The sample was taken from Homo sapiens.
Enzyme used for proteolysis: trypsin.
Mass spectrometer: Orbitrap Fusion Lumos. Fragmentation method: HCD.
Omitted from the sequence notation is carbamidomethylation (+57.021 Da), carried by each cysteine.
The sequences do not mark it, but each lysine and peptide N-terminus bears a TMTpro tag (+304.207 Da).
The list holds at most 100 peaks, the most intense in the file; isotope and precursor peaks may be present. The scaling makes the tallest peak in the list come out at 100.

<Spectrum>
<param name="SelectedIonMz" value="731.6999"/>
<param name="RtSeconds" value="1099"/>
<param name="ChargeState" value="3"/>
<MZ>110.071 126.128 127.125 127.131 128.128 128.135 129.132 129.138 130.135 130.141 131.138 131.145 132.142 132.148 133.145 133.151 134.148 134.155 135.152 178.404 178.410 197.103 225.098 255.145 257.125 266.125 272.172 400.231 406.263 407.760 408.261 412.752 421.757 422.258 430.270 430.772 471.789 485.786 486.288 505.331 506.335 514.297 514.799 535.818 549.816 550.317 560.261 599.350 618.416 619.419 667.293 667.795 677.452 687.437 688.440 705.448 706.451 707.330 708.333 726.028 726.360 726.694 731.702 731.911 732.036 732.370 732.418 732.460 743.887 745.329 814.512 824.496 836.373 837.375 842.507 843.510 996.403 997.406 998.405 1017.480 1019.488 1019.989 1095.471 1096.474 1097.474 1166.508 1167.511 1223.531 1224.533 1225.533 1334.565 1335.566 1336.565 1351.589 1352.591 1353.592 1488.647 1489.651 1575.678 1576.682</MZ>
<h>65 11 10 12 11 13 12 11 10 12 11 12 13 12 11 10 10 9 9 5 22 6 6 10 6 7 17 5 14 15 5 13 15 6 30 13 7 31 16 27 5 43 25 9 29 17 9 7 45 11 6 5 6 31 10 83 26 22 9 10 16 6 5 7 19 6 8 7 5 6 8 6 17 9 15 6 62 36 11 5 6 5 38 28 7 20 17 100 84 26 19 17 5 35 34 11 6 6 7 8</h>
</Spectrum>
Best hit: TVLSHQGAVCEFCQPR
Confidence: 99%
Alternative assignments: n/a
Molecular formula: C87[13C]7H150N26[15N]2O28S2
Theoretical neutral mass: 2192.0791 Da
Share of listed intensity explained: 90%
Backbone bonds with an ion: 14 of 15
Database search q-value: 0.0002
Species: Homo sapiens
Precursor neutral mass: 2192.078 Da
Residues the ladder does not order: P15-R16
Labelled peaks:
immonium H: 110.07
reporter ion: 126.13
reporter ion: 127.13
reporter ion: 127.13
reporter ion: 128.13
reporter ion: 128.14
reporter ion: 129.13
reporter ion: 129.14
reporter ion: 130.14
reporter ion: 130.14
reporter ion: 131.14
reporter ion: 131.15
reporter ion: 132.14
reporter ion: 132.15
reporter ion: 133.15
reporter ion: 133.15
reporter ion: 134.15
reporter ion: 134.16
reporter ion: 135.15
int SH-CO: 197.10
int SH: 225.10
y2-NH3: 255.15
int QGA: 257.13
int HQ: 266.13
y2: 272.17
y3: 400.23
b1: 406.26
b5-H2O^2+: 412.75
b5^2+: 421.76
b5^2+ M+1: 422.26
b6^2+: 485.79
b6^2+ M+1: 486.29
b2: 505.33
b2 M+1: 506.34
b7^2+: 514.30
b7^2+ M+1: 514.80
b8^2+: 549.82
b8^2+ M+1: 550.32
y4: 560.26
b9^2+: 599.35
b3: 618.42
b3 M+1: 619.42
y11-H2O^2+: 667.29
y11-H2O^2+ M+1: 667.80
a4: 677.45
b4-H2O: 687.44
b4-H2O M+1: 688.44
b4: 705.45
b4 M+1: 706.45
y5: 707.33
y5 M+1: 708.33
prec-NH3^3+: 726.03
prec-NH3^3+ M+1: 726.36
prec-NH3^3+ M+2: 726.69
prec^3+: 731.70
b11^2+: 743.89
a5: 814.51
b5-H2O: 824.50
y6: 836.37
y6 M+1: 837.38
b5: 842.51
b5 M+1: 843.51
y7: 996.40
y7 M+1: 997.41
y7 M+2: 998.41
y8: 1095.47
y8 M+1: 1096.47
y8 M+2: 1097.47
y9: 1166.51
y9 M+1: 1167.51
y10: 1223.53
y10 M+1: 1224.53
y10 M+2: 1225.53
y11-NH3: 1334.57
y11-NH3 M+1: 1335.57
y11-NH3 M+2: 1336.57
y11: 1351.59
y11 M+1: 1352.59
y11 M+2: 1353.59
y12: 1488.65
y12 M+1: 1489.65
y13: 1575.68
y13 M+1: 1576.68